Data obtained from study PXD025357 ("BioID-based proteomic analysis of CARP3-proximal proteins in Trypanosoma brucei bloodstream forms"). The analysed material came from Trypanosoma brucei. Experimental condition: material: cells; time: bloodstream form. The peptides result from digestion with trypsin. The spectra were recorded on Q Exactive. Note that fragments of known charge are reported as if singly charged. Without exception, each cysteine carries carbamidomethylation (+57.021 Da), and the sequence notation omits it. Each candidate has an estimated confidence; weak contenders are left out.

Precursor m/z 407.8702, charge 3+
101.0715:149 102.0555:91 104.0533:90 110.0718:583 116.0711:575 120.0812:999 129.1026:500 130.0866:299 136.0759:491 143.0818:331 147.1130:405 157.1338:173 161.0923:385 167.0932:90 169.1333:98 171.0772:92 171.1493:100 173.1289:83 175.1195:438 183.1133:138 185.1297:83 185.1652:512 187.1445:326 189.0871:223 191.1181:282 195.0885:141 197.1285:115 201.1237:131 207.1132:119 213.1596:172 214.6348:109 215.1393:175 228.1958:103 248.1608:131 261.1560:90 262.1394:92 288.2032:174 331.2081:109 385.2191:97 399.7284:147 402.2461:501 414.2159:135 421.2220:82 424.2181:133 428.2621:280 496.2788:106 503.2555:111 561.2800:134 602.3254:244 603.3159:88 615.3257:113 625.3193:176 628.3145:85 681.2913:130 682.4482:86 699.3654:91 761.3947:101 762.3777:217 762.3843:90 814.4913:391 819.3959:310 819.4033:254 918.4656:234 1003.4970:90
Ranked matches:
#1 AFGGQSIHYGGK	very high, 98%
Elemental formula: C55H80N16O16
Mass error: -4.1 ppm
Intensity explained: 32%
Protein: Succinate dehydrogenase [ubiquinone] flavoprotein subunit, mitochondrial (Tb08.30K1.380, Q57TV5)
Peak assignments:
101.0715 149 Imm-Q
102.0555 91 n/a
104.0533 90 n/a
110.0718 583 Imm-H
116.0711 575 n/a
120.0812 999 Imm-F
129.1026 500 y1-H2O
130.0866 299 y1-NH3
136.0759 491 Imm-Y
143.0818 331 n/a
147.1130 405 y1
157.1338 173 n/a
161.0923 385 n/a
167.0932 90 n/a
169.1333 98 n/a
171.0772 92 n/a
171.1493 100 n/a
173.1289 83 n/a
175.1195 438 n/a
183.1133 138 n/a
185.1297 83 n/a
185.1652 512 n/a
187.1445 326 n/a
189.0871 223 n/a
191.1181 282 a2
195.0885 141 n/a
197.1285 115 n/a
201.1237 131 n/a
207.1132 119 n/a
213.1596 172 n/a
214.6348 109 n/a
215.1393 175 n/a
228.1958 103 n/a
248.1608 131 n/a
261.1560 90 y3
262.1394 92 n/a
288.2032 174 n/a
331.2081 109 n/a
385.2191 97 n/a
399.7284 147 n/a
402.2461 501 n/a
414.2159 135 int(IHY)
421.2220 82 n/a
424.2181 133 y4
428.2621 280 n/a
496.2788 106 n/a
503.2555 111 n/a
561.2800 134 y5
602.3254 244 n/a
603.3159 88 n/a
615.3257 113 n/a
625.3193 176 n/a
628.3145 85 n/a
681.2913 130 n/a
682.4482 86 n/a
699.3654 91 n/a
761.3947 101 y7
762.3777 217 n/a
762.3843 90 n/a
814.4913 391 n/a
819.3959 310 n/a
819.4033 254 n/a
918.4656 234 n/a
1003.4970 90 y10